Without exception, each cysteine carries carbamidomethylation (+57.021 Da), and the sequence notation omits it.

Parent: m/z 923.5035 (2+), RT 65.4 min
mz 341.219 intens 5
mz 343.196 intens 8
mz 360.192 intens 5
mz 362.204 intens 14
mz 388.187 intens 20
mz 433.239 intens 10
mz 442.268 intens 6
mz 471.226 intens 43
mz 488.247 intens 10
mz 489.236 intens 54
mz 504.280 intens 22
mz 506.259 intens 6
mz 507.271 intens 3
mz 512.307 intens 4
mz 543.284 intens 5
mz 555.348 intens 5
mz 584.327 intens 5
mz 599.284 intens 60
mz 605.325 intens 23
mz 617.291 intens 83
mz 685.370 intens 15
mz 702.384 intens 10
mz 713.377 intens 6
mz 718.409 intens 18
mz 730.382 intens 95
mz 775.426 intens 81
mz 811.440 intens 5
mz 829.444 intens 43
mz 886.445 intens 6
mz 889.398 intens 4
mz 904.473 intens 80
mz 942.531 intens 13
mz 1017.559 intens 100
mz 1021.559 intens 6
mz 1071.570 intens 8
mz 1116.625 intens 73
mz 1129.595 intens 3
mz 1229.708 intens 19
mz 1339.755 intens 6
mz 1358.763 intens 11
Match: [Gln->pyro-Glu]-QYLTQIVIEGITAAGGTK - 0.99
Theoretical neutral mass: 1844.9884 Da; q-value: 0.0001; Source protein: Large ribosomal subunit protein bL21 (rplU, A5FJP5); Residues: 91-108
What each peak is: 362.204 = y4 | 433.239 = y5 | 504.280 = y6 | 605.325 = y7 | 718.409 = y8 | 775.426 = y9 | 904.473 = y10 | 1017.559 = y11 | 1116.625 = y12 | 1229.708 = y13 | 388.187 = b3 | 489.236 = b4 | 617.291 = b5 | 730.382 = b6 | 829.444 = b7 | 942.531 = b8 | 1071.570 = b9 | 1339.755 = y14-H2O | 471.226 = b4-H2O | 599.284 = b5-H2O | 811.440 = b7-H2O | 360.192 = a3 | 702.384 = a6 | 341.219 = int(QIV) | 343.196 = int(LTQ) | 442.268 = int(TQIV) | 506.259 = int(YLTQ)

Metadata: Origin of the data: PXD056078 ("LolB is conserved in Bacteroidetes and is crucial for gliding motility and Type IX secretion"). Species: Flavobacterium johnsoniae. Protease used: trypsin. Instrument: timsTOF Pro.